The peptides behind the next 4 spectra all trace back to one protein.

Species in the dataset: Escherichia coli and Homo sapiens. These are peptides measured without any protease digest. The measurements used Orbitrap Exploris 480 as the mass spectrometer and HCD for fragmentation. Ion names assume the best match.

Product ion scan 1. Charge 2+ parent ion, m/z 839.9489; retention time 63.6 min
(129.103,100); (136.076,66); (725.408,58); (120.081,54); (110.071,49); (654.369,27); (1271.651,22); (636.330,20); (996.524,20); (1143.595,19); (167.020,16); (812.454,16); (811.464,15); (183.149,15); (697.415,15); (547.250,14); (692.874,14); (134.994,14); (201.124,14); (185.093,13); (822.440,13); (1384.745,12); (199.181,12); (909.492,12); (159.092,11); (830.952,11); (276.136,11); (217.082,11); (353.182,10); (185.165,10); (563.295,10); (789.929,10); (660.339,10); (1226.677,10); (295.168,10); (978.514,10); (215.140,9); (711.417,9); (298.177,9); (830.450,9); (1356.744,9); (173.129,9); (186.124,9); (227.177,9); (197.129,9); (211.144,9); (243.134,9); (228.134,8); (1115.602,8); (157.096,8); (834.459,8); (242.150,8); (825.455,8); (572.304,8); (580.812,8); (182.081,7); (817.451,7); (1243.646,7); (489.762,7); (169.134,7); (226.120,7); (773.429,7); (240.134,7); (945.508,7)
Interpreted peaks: {"y1+ +Y": 182.081, "y2+ +L": 295.168, "b2+ +VQ": 228.134, "b6+": 654.369, "b7+ +A": 725.408, "b9+ +PS": 909.492, "b10+ +S": 996.524, "b11+ +F": 1143.595, "b11++": 572.304, "b12+ +Q": 1271.651, "b12++": 636.330, "b13+ +L": 1384.745, "b13++": 692.874, "b10-H2O+": 978.514, "b10-H2O++": 489.762, "b11-H2O++": 563.295, "a7+": 697.415, "a11+": 1115.602, "a13+": 1356.744, "parent-H2O++": 830.952, "int(PS-CO)": 157.096, "int(PS)": 185.093, "int(LL-CO)": 199.181, "int(LL)": 227.177, "int(QL)": 242.150, "int(FQ)": 276.136, "int(PSSFQ)": 547.250, "int(PSSFQL)": 660.339, "imm(F)": 120.081, "imm(Y)": 136.076}
Sequence: VQRAAQAPSSFQLLY
Reliability: almost certain

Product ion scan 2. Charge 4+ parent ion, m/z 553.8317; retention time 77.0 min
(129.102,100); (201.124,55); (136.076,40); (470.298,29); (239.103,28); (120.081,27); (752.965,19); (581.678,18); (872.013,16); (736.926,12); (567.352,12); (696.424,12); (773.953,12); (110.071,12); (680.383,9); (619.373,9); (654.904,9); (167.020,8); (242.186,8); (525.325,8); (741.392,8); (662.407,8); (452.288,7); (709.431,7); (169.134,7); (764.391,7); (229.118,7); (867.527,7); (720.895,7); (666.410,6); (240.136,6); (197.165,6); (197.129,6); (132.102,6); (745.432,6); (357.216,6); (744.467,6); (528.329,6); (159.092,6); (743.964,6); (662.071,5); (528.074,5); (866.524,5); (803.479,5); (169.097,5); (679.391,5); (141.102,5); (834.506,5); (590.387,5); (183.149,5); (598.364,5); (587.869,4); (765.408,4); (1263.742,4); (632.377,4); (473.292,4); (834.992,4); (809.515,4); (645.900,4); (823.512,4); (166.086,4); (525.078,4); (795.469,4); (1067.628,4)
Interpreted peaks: {"y2+ +YG": 239.103, "y10++": 587.869, "y12++ +DK": 709.431, "y12+++": 473.292, "y13++ +E": 773.953, "y15++ +PV": 872.013, "y15+++": 581.678, "y16+++ +L": 619.373, "y17+++ +K": 662.071, "y18++++ +L": 525.078, "b2+ +DL": 229.118, "b3+ +K": 357.216, "b4+ +L": 470.298, "b5+ +P": 567.352, "b7+ +VE": 795.469, "b4-H2O+": 452.288, "a2+": 201.124, "int(PV-CO)": 169.134, "int(PV)": 197.129, "int(LK)": 242.186, "imm(Y)": 136.076, "y18++++ iso1": 525.325, "y17+++ iso1": 662.407}
Sequence: DLKLPVEDKIRIIAQKIYG
Reliability: almost certain

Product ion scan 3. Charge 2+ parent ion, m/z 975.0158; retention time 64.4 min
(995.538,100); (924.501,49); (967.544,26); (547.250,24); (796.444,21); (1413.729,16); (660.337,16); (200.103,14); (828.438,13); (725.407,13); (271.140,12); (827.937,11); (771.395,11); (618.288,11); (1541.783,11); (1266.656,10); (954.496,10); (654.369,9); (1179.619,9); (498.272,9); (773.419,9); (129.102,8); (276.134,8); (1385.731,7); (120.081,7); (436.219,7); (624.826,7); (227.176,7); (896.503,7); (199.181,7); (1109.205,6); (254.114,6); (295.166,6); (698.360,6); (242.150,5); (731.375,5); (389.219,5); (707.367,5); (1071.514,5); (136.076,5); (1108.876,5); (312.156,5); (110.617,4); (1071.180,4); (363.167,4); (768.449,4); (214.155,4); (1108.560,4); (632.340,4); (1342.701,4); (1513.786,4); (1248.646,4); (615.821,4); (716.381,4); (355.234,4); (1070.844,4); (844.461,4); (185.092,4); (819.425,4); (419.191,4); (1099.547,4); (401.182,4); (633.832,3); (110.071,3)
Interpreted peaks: {"y2+ +LY": 295.166, "y8+": 954.496, "b2+ +AQ": 200.103, "b3+ +A": 271.140, "b5+ +VQ": 498.272, "b6+ +R": 654.369, "b7+ +A": 725.407, "b8+ +A": 796.444, "b9+ +Q": 924.501, "b10+ +A": 995.538, "b12+ +PS": 1179.619, "b13+ +S": 1266.656, "b13++": 633.832, "b14+ +F": 1413.729, "b14++": 707.367, "b15+ +Q": 1541.783, "b15++": 771.395, "b16++ +L": 827.937, "b3-NH3+": 254.114, "b13-H2O+": 1248.646, "b13-H2O++": 624.826, "b14-H2O++": 698.360, "b16-NH3++": 819.425, "a8+": 768.449, "a9+": 896.503, "a10+": 967.544, "a14+": 1385.731, "a15+": 1513.786, "int(PS)": 185.092, "int(LL-CO)": 199.181, "int(QL-CO)": 214.155, "int(LL)": 227.176, "int(QL)": 242.150, "int(FQ)": 276.134, "int(QLL)": 355.234, "int(SFQ)": 363.167, "int(FQL)": 389.219, "int(PSSF)": 419.191, "int(PSSFQ)": 547.250, "int(PSSFQL)": 660.337, "imm(F)": 120.081, "imm(Y)": 136.076, "b16++ iso1": 828.438}
Sequence: AQAVQRAAQAPSSFQLLY
Reliability: almost certain

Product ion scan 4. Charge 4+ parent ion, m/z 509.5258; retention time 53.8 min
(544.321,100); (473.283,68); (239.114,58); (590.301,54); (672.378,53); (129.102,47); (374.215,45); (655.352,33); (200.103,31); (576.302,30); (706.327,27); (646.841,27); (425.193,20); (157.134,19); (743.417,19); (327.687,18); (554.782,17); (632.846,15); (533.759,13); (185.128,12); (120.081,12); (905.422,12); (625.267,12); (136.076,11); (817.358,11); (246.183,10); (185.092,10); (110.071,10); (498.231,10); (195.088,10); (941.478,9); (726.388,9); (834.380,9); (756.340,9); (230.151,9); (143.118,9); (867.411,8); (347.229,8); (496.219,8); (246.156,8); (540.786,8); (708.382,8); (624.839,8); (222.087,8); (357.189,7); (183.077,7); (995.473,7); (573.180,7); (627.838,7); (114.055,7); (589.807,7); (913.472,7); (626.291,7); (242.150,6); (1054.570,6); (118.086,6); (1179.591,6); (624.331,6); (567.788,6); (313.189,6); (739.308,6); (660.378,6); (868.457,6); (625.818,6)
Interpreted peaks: {"y2+ +RA": 246.156, "y3+ +Q": 374.215, "y4+ +V": 473.283, "y5+ +A": 544.321, "y6+ +Q": 672.378, "y7+ +A": 743.417, "b2+ +TH": 239.114, "b3+ +W": 425.193, "b5+ +AE": 625.267, "b8+ +GGK": 867.411, "b10+ +GA": 995.473, "b11++ +L": 554.782, "b12+ +A": 1179.591, "b12++": 590.301, "b13++ +L": 646.841, "y3-NH3+": 357.189, "y6-NH3+": 655.352, "y7-NH3+": 726.388, "int(AL-CO)": 157.134, "int(AL)": 185.128, "int(AQ)": 200.103, "int(GAL)": 242.150, "int(LAQ)": 313.189, "imm(H)": 110.071}
Sequence: THWAEGGKGALALAQAVQRA
Reliability: almost certain

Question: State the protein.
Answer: C-1-tetrahydrofolate synthase, cytoplasmic (MTHFD1, P11586, Homo sapiens).

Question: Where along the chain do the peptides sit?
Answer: THWAEGGKGALALAQAVQRA (786-805), AQAVQRAAQAPSSFQLLY (799-816), VQRAAQAPSSFQLLY (802-816), DLKLPVEDKIRIIAQKIYG (817-835).

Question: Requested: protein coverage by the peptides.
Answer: 5% of the sequence (50 out of 935 residues).